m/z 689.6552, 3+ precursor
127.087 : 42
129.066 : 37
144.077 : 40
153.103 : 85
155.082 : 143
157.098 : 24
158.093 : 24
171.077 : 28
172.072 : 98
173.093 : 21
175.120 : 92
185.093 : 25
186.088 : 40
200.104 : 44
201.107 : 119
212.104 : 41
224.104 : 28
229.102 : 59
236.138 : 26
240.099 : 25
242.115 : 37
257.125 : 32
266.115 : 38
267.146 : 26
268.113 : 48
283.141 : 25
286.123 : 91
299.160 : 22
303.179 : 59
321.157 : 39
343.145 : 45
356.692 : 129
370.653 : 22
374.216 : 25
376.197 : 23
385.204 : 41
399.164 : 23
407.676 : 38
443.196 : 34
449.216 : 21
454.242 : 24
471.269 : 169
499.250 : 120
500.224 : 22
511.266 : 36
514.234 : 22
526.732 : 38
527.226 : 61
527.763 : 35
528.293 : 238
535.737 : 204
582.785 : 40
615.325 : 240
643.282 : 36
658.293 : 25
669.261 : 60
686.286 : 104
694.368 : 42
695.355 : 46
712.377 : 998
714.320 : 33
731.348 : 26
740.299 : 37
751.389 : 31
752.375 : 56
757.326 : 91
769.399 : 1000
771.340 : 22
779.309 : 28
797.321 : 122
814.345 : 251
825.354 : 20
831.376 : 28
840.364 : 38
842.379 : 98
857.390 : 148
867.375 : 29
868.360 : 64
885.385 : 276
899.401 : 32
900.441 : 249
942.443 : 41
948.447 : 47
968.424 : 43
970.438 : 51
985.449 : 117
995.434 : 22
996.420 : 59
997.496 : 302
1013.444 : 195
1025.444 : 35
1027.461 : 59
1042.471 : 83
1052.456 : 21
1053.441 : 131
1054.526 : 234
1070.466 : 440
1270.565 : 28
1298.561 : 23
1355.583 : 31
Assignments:
175.120: y1 +R
303.179: y3 +GA
374.216: y4 +A
471.269: y5 +P
236.138: y5^2
528.293: y6 +G
615.325: y7 +S
712.377: y8 +P
356.692: y8^2
769.399: y9 +G
385.204: y9^2
900.441: y10 +M
997.496: y11 +P
499.250: y11^2
527.763: y12^2 +G
948.447: y21^2
172.072: b1 +[Carbamyl]-Q
500.224: b4 +GDR
686.286: b6 +GE
757.326: b7 +A
814.345: b8 +G
407.676: b8^2
885.385: b9 +A
443.196: b9^2
1013.444: b10 +Q
1070.466: b11 +G
535.737: b11^2
1298.561: b13 +PM
1355.583: b14 +G
158.093: y1-NH3
454.242: y5-NH3
511.266: y6-NH3
299.160: y7-H2O^2
694.368: y8-H2O
695.355: y8-NH3
751.389: y9-H2O
752.375: y9-NH3
376.197: y9-H2O^2
582.785: y13-H2O^2
669.261: b6-NH3
740.299: b7-NH3
370.653: b7-NH3^2
797.321: b8-NH3
399.164: b8-NH3^2
867.375: b9-H2O
868.360: b9-NH3
995.434: b10-H2O
996.420: b10-NH3
1052.456: b11-H2O
1053.441: b11-NH3
526.732: b11-H2O^2
527.226: b11-NH3^2
144.077: a1
658.293: a6
857.390: a9
985.449: a10
1042.471: a11
1270.565: a13
127.087: int GP-CO
129.066: int AG
155.082: int GP
157.098: int PS-CO
185.093: int PS
186.088: int QG
200.104: int AQ
201.107: int PM-CO
224.104: int GPS-H2O
229.102: int PM
242.115: int GPS
257.125: int GAQ
283.141: int QGP
286.123: int GPM
343.145: int GPMG
Rank 1: [Carbamyl]-QGDRGEAGAQGPMGPSGPAGAR, probability 85%
Modifications: carbamylation on the N-terminus | Molecular formula: C81H131N31O31S | Calculated monoisotopic mass: 2065.9348 Da | Precursor mass error: +4.3 ppm | Explained intensity: 87% | Bond coverage: 17 of 21 | From protein: Collagen alpha-1(II) chain (COL2A1, P02458) | Taxon: Homo sapiens

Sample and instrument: The material is from Homo sapiens. Conditions of this sample: material: annulus fibrosus; clinical group: adolescent idiopathic scoliosis (young, non-degenerated); treatment: ex vivo explant culture with heavy arginine and lysine in hypoxia (1% oxygen); time: 7 days; medium: arginine- and lysine-free alpha-MEM with 10% dialysed FBS, Arg6 and Lys4. Peptides were produced with trypsin as the protease. Instrument: Orbitrap Fusion Lumos, HCD.